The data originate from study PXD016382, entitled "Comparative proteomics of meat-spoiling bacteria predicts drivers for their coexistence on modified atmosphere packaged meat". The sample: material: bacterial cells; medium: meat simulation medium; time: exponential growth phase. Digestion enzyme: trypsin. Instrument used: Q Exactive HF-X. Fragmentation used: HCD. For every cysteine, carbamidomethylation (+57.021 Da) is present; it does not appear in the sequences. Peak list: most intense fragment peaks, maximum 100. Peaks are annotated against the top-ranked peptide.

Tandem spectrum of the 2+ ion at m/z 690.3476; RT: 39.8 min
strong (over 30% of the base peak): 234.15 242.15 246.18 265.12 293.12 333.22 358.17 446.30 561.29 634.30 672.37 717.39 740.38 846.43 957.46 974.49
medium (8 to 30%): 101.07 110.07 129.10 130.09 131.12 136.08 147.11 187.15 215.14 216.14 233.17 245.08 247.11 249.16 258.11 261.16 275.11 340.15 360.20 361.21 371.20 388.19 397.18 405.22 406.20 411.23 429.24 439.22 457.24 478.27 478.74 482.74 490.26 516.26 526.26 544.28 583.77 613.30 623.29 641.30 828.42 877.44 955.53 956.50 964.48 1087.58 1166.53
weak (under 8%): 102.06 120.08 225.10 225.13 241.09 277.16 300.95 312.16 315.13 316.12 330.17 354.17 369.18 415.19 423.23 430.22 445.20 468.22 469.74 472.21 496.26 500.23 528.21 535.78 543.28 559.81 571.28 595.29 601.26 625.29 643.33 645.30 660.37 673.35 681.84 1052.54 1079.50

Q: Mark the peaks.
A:
147.11	y1
246.18	y2
361.21	y3
490.26	y4
561.29	y5
660.37	y6
717.39	y7
846.43	y8
974.49	y9
1087.58	y10
293.12	b2
406.20	b3
129.10	y1-H2O
130.09	y1-NH3
543.28	y5-H2O
828.42	y8-H2O
957.46	y9-NH3
478.74	y9-H2O++
535.78	y10-NH3++
275.11	b2-H2O
388.19	b3-H2O
516.26	b4-H2O
645.30	b5-H2O
102.06	a1
265.12	a2
681.84	prec-NH3++
242.15	int. LQ
245.08	int. ED
249.16	int. YL-CO
258.11	int. QE
277.16	int. YL
315.13	int. QEG
316.12	int. AED
371.20	int. LQE
405.22	int. YLQ
415.19	int. VAED
101.07	Q immonium
136.08	Y immonium

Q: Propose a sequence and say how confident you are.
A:
#1 EYLQEGVAEDVK (0.99)

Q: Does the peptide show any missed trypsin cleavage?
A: No, none.

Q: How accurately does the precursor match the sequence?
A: From the calculated m/z, 690.3381, an error of +13.8 ppm follows.

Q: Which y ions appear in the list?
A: y1, y2, y3, y4, y5, y6, y7, y8, y9 and y10.

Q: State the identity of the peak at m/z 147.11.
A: m/z 147.11 represents y1, namely the last residue (K), charge 1+.